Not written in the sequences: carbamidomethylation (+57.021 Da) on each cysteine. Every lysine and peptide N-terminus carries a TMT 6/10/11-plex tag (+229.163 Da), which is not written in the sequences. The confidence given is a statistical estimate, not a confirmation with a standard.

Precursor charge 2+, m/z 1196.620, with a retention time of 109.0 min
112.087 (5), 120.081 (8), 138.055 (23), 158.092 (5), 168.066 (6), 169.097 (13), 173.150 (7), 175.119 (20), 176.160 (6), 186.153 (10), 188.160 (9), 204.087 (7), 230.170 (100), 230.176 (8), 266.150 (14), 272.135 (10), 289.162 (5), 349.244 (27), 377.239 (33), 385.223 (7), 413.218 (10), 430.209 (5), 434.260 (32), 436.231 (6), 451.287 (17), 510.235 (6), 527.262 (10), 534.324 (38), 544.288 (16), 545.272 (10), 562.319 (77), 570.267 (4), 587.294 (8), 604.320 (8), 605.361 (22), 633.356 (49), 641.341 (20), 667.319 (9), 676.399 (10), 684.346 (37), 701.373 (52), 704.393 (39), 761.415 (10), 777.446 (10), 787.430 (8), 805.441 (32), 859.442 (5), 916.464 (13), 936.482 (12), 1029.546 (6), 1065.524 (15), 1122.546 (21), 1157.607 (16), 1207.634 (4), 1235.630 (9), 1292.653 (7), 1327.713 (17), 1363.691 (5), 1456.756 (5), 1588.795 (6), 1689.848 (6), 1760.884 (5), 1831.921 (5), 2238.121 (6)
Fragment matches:
y1 +R 175.12
y2 +N 289.16
y3 +F 436.23
y5 +PA 604.32
y6 +P 701.37
y8 +GT 859.44
y9 +G 916.46
y10 +I 1029.55
y12 +GA 1157.61
y14 +GI 1327.71
y15 +E 1456.76
b1 +F 377.24
b2 +G 434.26
b3 +Q 562.32
b4 +A 633.36
b5 +A 704.39
b6 +T 805.44
b7 +M 936.48
b8 +E 1065.52
b9 +G 1122.55
b10 +I 1235.63
b11 +G 1292.65
b12 +A 1363.69
y1-17 158.09
y2-17 272.14
y5-17 587.29
y6-17 684.35
b6-18 787.43
a1 349.24
a3 534.32
a4 605.36
a5 676.40
a6 777.45
a10 1207.63
internal PA 169.10
internal PPA 266.15
internal PPAF 413.22
internal PAFN 430.21
internal PPAFN 527.26
imm(R-17) 112.09
imm(F) 120.08
tag ion 230.17
Interpretation: FGQAATMEGIGAIGGTPPAFNR
Confidence: confident
Calculated mass: 2391.2208 Da
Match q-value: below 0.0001
Taxon: Homo sapiens

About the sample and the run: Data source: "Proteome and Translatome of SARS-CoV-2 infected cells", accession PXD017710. This sample is of Homo sapiens origin. Sample conditions: run type: fraction series; material: cells; fraction: 7. Proteolysis was carried out with trypsin. Peptides were fragmented with HCD and the spectra were recorded on Q Exactive HF.